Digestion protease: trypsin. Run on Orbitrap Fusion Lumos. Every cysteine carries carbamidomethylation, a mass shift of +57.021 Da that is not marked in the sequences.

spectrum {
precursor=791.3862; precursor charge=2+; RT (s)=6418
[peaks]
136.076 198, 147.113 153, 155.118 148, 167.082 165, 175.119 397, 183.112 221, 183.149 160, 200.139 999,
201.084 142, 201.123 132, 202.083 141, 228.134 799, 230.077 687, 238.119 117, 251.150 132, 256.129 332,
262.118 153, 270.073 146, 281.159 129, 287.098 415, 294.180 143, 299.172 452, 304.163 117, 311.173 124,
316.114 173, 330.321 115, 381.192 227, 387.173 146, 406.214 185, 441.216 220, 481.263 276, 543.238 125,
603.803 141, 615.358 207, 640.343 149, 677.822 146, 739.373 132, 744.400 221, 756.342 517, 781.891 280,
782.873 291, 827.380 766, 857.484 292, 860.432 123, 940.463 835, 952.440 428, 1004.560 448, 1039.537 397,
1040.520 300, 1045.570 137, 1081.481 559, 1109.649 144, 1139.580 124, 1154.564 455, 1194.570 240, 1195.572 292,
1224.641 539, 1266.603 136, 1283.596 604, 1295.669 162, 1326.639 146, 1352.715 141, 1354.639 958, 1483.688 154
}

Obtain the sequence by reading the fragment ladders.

A neutral mass of 1580.758 Da follows from the precursor at m/z 791.3862 with charge 2+.

y series, C-terminal end first, starting from the mass of water plus a proton (19.018):
y1 175.119: +156.101 = R
y2 304.163: +129.044 = E
y3 441.216: +137.053 = H
y5 756.342: +315.126 = a mass that would fit E + W
y6 827.380: +71.038 = A
y7 940.463: +113.083 = L/I
y8 1039.537: +99.074 = V
y9 1154.564: +115.027 = D
y10 1283.596: +129.032 = E
y11 1354.639: +71.043 = A
From the last y ion to the intact peptide (MH+): 227.13 = a mass that would fit A + R, or L/I + N, or Q + V

For the b series, read from the N-terminus and start from a proton (1.007):
b2 228.134: +227.127 = a mass that would fit A + R, or L/I + N, or Q + V
b3 299.172: +71.038 = A
b5 543.238: +244.066 = a mass that would fit D + E

From these steps alone: <gap 227.127>AEDVLA<gap 315.126>HER. Leu and Ile weigh the same, so both are written L.

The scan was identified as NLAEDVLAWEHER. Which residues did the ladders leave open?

227.127: NL, 227.127 by calculation
315.126: WE, 315.122 by calculation
Peptide mass: 1580.758 Da (calculated).

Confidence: 99%
Peak labels: 200.139: a2, 1354.639: y11, 940.463: y7, 228.134: b2, 827.380: y6, 1283.596: y10, 756.342: y5, 1154.564: y9, 299.172: b3, 175.119: y1, 1039.537: y8, 782.873: precursor-NH3^2+, 441.216: y3, 316.114: int. AED, 677.822: y11^2+, 281.159: b3-H2O, 543.238: b5, 304.163: y2